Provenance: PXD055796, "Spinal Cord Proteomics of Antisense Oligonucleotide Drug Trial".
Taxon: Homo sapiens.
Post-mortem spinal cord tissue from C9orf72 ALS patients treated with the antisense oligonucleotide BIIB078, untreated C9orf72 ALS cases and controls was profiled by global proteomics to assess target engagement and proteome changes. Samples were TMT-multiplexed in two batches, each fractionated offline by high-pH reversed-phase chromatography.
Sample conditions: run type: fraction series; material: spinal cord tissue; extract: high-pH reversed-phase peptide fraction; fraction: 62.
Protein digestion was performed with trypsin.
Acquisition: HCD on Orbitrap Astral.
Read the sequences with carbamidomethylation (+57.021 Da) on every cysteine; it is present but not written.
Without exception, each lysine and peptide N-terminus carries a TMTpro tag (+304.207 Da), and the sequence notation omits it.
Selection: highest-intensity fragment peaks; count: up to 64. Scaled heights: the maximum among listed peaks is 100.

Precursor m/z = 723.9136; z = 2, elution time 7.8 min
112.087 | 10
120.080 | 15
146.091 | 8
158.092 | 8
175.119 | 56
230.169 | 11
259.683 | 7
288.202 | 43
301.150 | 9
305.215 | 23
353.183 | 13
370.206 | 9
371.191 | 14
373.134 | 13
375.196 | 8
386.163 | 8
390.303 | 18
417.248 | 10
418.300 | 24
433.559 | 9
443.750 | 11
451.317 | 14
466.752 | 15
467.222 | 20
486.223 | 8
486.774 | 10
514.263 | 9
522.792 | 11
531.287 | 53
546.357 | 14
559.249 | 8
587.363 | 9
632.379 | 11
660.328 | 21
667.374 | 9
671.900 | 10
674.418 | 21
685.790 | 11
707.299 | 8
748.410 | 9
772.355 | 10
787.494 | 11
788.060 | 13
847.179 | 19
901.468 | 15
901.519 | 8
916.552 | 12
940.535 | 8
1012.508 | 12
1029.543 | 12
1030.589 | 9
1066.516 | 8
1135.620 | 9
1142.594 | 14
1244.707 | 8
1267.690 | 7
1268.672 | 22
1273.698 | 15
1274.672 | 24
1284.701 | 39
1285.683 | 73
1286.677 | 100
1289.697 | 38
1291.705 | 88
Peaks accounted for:
y1	175.119
y2	288.202
y3	417.248
y4	531.287
y5	660.328
y7	901.468
y8	1029.543
b1	418.300
b2	546.357
b3	674.418
b4	787.494
b5	916.552
b6	1030.589
y1-17	158.092
y4-17	514.263
y8-17	1012.508
b7-17	1142.594
a1	390.303
int(QLE-18)	353.183
int(QQL)	370.206
int(QLE)	371.191
int(ENE)	373.134
int(LENE)	486.223
Imm-R-17	112.087
cleaved tag	305.215
Match: IQQLENELR, firm, 99%
Chemical formula: C56[13C]7H108N16[15N]2O20
Precursor error: -2.5 ppm
Explained intensity: 38%
Bonds covered: 8 of 8
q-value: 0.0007
Protein: Neurofilament medium polypeptide (NEFM, P07197)
Protein's organism: Homo sapiens